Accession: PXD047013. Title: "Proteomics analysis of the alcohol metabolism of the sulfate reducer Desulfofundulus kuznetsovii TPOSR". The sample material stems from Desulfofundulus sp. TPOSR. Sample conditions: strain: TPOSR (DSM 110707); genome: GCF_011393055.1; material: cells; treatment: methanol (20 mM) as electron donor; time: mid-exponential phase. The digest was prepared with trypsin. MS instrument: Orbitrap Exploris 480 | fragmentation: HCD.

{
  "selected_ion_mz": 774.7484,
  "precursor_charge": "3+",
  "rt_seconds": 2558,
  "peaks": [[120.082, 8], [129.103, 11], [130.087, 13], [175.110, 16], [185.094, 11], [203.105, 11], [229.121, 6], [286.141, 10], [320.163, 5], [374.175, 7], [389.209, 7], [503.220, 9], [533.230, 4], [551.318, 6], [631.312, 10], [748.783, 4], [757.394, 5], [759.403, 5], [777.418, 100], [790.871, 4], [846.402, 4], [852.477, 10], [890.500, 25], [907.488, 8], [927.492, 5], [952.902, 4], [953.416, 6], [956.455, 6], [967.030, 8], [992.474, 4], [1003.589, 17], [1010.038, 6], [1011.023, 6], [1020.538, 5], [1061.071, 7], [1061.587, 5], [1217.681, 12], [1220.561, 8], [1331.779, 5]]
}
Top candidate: TTTSTQDSGLLDVLIPEFEKK - 90%
Molecular formula: C102H168N24O37
Calculated monoisotopic mass: 2321.2002 Da
Mass error: +10.0 ppm
Share of listed intensity explained: 72%
Cleavages seen: 8 of 20
Termini: one end was not made by the enzyme
Peaks accounted for: 551.318 (y4), 777.418 (y6 +PE), 389.209 (y6^2), 890.500 (y7 +I), 1003.589 (y8 +L), 1217.681 (y10 +DV), 1010.038 (y18^2), 203.105 (b2 +TT), 1220.561 (b12), 129.103 (y1-18), 130.087 (y1-17), 759.403 (y6-18), 907.488 (y16-17^2), 185.094 (b2-18), 286.141 (b3-18), 175.110 (a2), 229.121 (LD internal), 631.312 (PEFEK internal), 120.082 (Imm-F)